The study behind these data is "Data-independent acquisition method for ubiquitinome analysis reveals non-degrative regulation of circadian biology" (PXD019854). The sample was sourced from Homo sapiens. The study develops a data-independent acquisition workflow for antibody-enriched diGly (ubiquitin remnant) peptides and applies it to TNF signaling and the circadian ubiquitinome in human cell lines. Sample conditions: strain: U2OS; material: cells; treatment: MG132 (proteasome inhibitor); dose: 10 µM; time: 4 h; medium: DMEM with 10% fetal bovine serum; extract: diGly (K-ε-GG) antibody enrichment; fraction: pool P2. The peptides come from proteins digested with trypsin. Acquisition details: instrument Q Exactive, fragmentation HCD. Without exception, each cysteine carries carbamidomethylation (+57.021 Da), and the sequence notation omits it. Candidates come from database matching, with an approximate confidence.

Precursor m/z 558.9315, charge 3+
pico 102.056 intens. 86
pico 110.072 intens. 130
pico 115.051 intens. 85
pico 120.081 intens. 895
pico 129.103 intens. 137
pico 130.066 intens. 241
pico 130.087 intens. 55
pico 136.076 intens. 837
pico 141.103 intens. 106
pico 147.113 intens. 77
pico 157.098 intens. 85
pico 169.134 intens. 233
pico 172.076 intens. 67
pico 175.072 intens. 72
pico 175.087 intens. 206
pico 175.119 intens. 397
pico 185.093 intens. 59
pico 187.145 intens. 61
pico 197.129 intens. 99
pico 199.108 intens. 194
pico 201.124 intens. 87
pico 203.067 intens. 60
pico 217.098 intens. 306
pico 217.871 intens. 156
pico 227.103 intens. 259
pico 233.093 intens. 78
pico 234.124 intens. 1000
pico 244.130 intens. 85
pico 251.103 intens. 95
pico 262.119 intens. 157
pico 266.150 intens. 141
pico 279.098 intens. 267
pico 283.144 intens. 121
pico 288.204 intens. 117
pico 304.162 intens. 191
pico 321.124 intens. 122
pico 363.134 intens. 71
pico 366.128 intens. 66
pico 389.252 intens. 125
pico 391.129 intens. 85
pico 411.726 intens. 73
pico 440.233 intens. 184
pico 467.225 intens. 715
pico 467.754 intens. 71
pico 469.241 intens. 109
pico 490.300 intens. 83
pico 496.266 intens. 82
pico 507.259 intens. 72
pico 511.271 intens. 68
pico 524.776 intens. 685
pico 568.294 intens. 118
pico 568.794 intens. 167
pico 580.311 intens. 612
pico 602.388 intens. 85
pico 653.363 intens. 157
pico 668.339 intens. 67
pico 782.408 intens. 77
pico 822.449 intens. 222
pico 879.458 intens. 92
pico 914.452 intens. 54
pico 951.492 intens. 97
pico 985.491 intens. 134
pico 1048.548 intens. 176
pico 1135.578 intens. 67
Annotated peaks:
y1 175.119
y2 304.162
y3 467.225
y4 580.311
y5 822.449
y5²⁺ 411.726
y6 951.492
y7 1048.548
y7²⁺ 524.776
y8 1135.578
y8²⁺ 568.294
b2 262.119
a2 234.124
internal-SP-CO 157.098
internal-DS-CO 175.072
internal-SP 185.093
internal-PE-CO 199.108
internal-DS 203.067
internal-PE 227.103
internal-YD-CO 251.103
internal-YD 279.098
internal-YDS 366.128
internal-PEK[+114.0429] 469.241
Imm-E 102.056
Imm-F 120.081
Imm-Y 136.076
What it could be:
1. NFYDSPEK[+114.0429]IYER (almost certain)
Calculated monoisotopic mass: 1673.7685 Da
Matched intensity: 63%
Cleavages seen: 9 of 11